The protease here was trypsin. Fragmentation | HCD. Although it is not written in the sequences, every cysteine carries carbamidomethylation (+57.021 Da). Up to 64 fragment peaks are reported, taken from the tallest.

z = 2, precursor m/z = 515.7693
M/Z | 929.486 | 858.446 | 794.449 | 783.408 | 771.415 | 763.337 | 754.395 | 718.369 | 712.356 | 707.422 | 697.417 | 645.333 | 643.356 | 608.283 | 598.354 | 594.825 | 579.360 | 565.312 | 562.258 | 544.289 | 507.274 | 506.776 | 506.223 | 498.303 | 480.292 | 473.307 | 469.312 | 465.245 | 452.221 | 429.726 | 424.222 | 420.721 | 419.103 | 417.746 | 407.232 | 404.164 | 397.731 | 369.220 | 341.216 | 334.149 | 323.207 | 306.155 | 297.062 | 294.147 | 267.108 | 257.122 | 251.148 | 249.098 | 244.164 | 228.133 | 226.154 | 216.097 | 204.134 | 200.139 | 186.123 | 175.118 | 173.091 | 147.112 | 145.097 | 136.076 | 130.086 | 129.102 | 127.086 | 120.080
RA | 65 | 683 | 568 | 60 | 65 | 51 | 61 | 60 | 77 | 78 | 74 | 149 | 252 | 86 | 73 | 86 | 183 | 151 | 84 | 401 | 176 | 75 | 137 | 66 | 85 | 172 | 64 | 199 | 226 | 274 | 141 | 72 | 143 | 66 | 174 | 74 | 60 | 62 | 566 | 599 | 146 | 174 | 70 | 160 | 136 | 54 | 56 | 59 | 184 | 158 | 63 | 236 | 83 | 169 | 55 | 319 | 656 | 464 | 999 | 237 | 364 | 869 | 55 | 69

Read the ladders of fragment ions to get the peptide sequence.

Precursor m/z = 515.7693, charge = 2+, neutral mass = 1029.524 Da.

In the y series, reading runs from the C-terminus and begins at water plus a proton (19.018):
y1 147.112: +128.094 = K
y2 294.147: +147.035 = M(+15.99)
y3 407.232: +113.085 = L/I
y4 544.289: +137.057 = H
y5 643.356: +99.067 = V
y6 771.415: +128.059 = Q
y7 858.446: +87.031 = S
y8 929.486: +71.040 = A
From the last y ion to the whole peptide (MH+): 101.05 = T

Spectrum assigned to TASQVHLM[Oxidation]K (calc. 1029.528 Da). Telling L from I takes more than these masses.

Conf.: near certain
Ion assignments: 129.10 is y1-H2O, 130.09 is y1-NH3, 145.10 is a2, 147.11 is y1, 173.09 is b2, 294.15 is y2, 397.73 is y7-CH4SO^2+, 407.23 is y3, 420.72 is y7-H2O^2+, 429.73 is y7^2+, 452.22 is int SQVH, 465.25 is y8^2+, 480.29 is y4-CH4SO, 544.29 is y4, 579.36 is y5-CH4SO, 643.36 is y5, 754.40 is y6-NH3, 771.42 is y6, 794.45 is y7-CH4SO, 858.45 is y7, 929.49 is y8